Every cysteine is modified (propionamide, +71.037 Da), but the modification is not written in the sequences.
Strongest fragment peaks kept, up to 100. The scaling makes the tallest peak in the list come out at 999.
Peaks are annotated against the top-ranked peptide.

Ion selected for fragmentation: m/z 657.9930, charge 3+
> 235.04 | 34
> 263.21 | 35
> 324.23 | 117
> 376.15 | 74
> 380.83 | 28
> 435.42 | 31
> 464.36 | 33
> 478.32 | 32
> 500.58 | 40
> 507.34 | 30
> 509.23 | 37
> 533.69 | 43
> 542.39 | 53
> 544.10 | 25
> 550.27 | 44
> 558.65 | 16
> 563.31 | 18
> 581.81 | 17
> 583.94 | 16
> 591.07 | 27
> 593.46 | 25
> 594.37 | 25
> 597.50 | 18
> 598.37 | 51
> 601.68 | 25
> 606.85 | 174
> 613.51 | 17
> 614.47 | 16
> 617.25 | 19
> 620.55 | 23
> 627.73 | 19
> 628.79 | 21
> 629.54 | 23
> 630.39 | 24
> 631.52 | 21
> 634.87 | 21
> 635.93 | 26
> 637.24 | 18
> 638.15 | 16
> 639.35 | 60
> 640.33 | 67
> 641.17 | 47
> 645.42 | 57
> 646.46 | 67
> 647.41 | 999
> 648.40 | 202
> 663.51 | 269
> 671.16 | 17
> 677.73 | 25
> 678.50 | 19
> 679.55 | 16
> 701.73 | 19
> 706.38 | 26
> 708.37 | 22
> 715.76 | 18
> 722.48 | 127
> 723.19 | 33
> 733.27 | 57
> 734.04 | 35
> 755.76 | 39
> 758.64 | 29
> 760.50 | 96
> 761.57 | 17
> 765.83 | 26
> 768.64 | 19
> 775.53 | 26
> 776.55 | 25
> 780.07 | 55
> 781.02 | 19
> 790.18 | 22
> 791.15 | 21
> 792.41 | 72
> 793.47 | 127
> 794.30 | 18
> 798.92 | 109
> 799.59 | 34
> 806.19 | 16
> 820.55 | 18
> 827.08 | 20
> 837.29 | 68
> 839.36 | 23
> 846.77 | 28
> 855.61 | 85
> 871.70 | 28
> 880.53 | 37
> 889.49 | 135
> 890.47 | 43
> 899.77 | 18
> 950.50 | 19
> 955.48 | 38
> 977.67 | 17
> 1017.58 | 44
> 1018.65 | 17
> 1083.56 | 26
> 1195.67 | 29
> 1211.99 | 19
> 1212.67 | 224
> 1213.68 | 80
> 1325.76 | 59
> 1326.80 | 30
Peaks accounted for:
* 435.42 = y3
* 550.27 = y4
* 647.41 = y5
* 324.23 = y5++
* 760.50 = y6
* 889.49 = y7
* 1017.58 = y8
* 798.92 = y13++
* 855.61 = y14++
* 263.21 = b2
* 507.34 = b4
* 792.41 = b7
* 955.48 = b8
* 478.32 = b8++
* 1083.56 = b9
* 542.39 = b9++
* 1212.67 = b10
* 606.85 = b10++
* 1325.76 = b11
* 663.51 = b11++
* 630.39 = y5-NH3
* 648.40 = y5 iso1
* 761.57 = y6 iso1
* 1018.65 = y8 iso1
* 1213.68 = b10 iso1
* 1326.80 = b11 iso1
Rank 1: YVIMGNNYQELPDFIR
Certainty: very high
Close rivals: none in contention
Molecular formula: C90H134N22O26S; Monoisotopic mass: 1970.9560 Da; Precursor error: +0.6 ppm; Share of listed intensity explained: 56%; Bonds covered: 10 of 15; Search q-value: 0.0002

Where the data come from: Sample conditions: run type: fraction series; organism: Methanosaeta and Candidatus Velamenicoccus archaeovorus (enrichment culture); material: cells; medium: methanogenic medium with limonene as carbon source; extract: 10 000 S pellet (10kS cells); fraction: gel slice 02. The protease here was trypsin. Mass spectrometer LTQ Orbitrap Velos, fragmentation CID. Fragments were measured at unit resolution, so match them within 0.5 m/z.